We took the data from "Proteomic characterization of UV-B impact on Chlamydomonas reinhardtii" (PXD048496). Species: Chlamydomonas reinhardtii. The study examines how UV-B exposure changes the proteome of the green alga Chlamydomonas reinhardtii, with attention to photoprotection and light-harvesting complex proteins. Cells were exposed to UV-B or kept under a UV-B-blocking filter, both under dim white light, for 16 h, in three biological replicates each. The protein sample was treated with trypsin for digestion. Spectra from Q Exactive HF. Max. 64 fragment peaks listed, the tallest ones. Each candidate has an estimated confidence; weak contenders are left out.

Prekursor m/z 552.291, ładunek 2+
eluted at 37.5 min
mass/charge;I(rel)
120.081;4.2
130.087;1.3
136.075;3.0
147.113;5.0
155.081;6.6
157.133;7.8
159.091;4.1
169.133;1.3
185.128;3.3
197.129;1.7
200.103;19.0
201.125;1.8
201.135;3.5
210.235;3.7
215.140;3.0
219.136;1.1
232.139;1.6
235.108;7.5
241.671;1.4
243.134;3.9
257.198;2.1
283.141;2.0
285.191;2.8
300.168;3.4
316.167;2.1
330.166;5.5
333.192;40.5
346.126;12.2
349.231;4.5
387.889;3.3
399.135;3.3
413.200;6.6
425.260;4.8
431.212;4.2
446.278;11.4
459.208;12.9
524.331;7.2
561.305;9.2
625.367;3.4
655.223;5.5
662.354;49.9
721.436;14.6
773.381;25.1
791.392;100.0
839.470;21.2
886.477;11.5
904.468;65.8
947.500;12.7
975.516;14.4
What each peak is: 130.087: y1-NH3; 147.113: y1; 157.133: int. AL-CO; 159.091: imm W; 185.128: int. AL; 200.103: b3; 215.140: int. LE-CO; 243.134: int. LE; 300.168: int. IW; 316.167: y2-NH3; 330.166: int. TDI; 333.192: y2; 346.126: int. ETD; 446.278: y3; 459.208: int. LETD; 561.305: y4; 662.354: y5; 773.381: y6-H2O; 791.392: y6; 886.477: y7-H2O; 904.468: y7; 975.516: y8
Likeliest peptide: GAALETDIWK
Estimated confidence: 0.99
Formula: C50H78N12O16
Calculated monoisotopic mass: 1102.5659 Da
Cleavages seen: 8 of 9
Source protein: Uncharacterized protein (CHLRE_06g294750v5, A8JFJ1)
Protein positions: 68-77
Taxon: Chlamydomonas reinhardtii
Order not shown by the fragments: G1-A2